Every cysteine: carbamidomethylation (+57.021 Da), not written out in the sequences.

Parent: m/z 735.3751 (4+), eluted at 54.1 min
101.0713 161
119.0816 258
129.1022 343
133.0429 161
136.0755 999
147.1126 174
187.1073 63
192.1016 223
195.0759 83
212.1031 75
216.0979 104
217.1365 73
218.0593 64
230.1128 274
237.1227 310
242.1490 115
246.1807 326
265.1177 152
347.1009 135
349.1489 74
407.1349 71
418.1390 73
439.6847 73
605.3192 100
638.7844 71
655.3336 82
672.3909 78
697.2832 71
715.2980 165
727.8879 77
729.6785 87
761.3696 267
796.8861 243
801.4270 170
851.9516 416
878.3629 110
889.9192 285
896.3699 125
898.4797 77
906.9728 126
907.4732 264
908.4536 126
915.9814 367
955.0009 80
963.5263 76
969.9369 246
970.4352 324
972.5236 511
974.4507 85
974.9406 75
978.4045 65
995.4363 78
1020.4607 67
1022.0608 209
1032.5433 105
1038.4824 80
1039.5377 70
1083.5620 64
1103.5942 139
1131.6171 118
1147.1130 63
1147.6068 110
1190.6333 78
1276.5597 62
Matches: {"TQGGSQSSYVLQTEELVVN[+0.9840]KQQRETK": 0.50, "TQGGSQSSYVLQTEELVVNKQ[+0.9840]QRETK": 0.25, "TQGGSQSSYVLQTEELVVNKQQ[+0.9840]RETK": 0.25}
These differ only in where the modification sits.
From protein: Semenogelin-2 (SEMG2, Q02383)
Location: 186-211
Measured neutral mass: 2937.471 Da
Explained peaks for the leading candidate:
136.0755: imm Y
972.5236: y16(2+)
851.9516: y14(2+)
915.9814: y15(2+)
129.1022: y1-H2O
230.1128: b2
907.4732: y15-NH3(2+)
1022.0608: y17(2+)
147.1126: y1
801.4270: y13(2+)
715.2980: b8-H2O
101.0713: imm Q
1103.5942: y18(2+)
906.9728: y15-H2O(2+)
896.3699: b9
1131.6171: y9
242.1490: LQ internal
878.3629: b9-H2O
1147.6068: y19(2+) 13C
1032.5433: y8
216.0979: SQ internal
1190.6333: y20(2+)
995.4363: b10
672.3909: y11(2+)
727.8879: y12-H2O(2+)
963.5263: y16-H2O(2+)
212.1031: b2-H2O
978.4045: b10-NH3
1147.1130: y19(2+)

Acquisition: Taxon: Homo sapiens. Sample conditions: material: ejaculated spermatozoa. Digestion enzyme: trypsin. Fragmentation technique: HCD.